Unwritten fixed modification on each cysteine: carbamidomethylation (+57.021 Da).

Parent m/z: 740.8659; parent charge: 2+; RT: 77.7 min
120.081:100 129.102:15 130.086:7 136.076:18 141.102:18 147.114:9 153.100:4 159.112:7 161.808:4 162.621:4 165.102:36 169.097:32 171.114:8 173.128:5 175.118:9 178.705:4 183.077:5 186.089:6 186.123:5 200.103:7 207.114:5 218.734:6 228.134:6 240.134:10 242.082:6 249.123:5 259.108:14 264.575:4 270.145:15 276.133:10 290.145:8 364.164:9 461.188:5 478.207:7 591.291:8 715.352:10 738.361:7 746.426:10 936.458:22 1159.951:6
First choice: FQPATPTFLNCGK [0.99]
Modifications: only the fixed ones; Calculated mass: 1479.7180 Da; Mass error: -0.5 ppm; Bonds covered: 7 of 12; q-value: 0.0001; From protein: Ribonucleoside-diphosphate reductase (nrdE, B4EUZ5); Protein positions: 151-163; Observed mass: 1479.717 Da; Order taken from the database: F1-Q2, P3-T5, P6-T7, C11-G12
Fragment assignments: 120.081 (imm. F), 169.097 (int PA), 936.458 (y8), 141.102 (int PA-CO), 129.102 (y1-H2O), 270.145 (int PAT), 259.108 (b2-NH3), 276.133 (b2), 364.164 (y3), 147.114 (y1), 591.291 (y5), 130.086 (y1-NH3), 478.207 (y4), 738.361 (y6), 228.134 (int LN), 249.123 (int TF), 186.123 (y2-H2O)

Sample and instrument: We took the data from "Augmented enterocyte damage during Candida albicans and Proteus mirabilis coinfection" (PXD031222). Species listed for the study: Candida albicans and Proteus mirabilis HI4320. Experimental condition: strain: HI4320; medium: KBM cell culture medium; treatment: none (unconditioned medium); time: 5 h. Peptides were produced with trypsin as the protease. Analysis was carried out on Q Exactive HF.